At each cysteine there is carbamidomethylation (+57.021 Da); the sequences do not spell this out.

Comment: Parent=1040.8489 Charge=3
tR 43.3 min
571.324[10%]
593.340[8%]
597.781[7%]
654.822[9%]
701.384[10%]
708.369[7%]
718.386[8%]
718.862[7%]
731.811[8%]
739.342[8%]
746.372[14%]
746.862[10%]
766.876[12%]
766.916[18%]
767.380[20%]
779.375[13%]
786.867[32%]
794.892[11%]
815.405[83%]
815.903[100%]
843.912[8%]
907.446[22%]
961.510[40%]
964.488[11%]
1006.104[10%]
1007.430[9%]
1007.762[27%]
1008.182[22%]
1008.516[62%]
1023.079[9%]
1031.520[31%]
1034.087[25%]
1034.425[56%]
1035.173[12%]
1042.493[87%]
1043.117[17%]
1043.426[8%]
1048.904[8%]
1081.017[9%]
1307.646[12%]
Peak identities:
815.903	y15(2+) M+1
815.405	y15(2+)
1008.516	parent-H3PO4(3+) M+1
961.510	y9
1031.520	b19-H3PO4(2+)
907.446	y17(2+)
1008.182	parent-H3PO4(3+)
767.380	y14(2+) M+1
746.372	b13(2+)
1307.646	b11
766.876	y14(2+)
1035.173	parent-NH3(3+)
794.892	b14(2+)
593.340	b5
708.369	b6
597.781	b10(2+)
Top hit: VKEVHDELEDLPSPPPPLS[Phospho]PPPTTSPHK
Certainty: 0.90
PTMs: phosphorylation on S19 | Chemical formula: C137H215N34O47P | Monoisotopic mass: 3119.5216 Da | Precursor error: +1.0 ppm | Share of listed intensity explained: 53% | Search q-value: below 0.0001 | Source protein: Gephyrin (GPHN, Q9NQX3) | Taxon: Homo sapiens | Observed mass: 3119.525 Da | Order taken from the database: V1-H5, E7-D10, P12-S13, P15-S19, P20-K28

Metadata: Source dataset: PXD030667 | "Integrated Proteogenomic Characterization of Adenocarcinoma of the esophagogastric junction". Taxonomy: Homo sapiens. The enzyme used for digestion was trypsin. The instrument in this experiment was autoflex.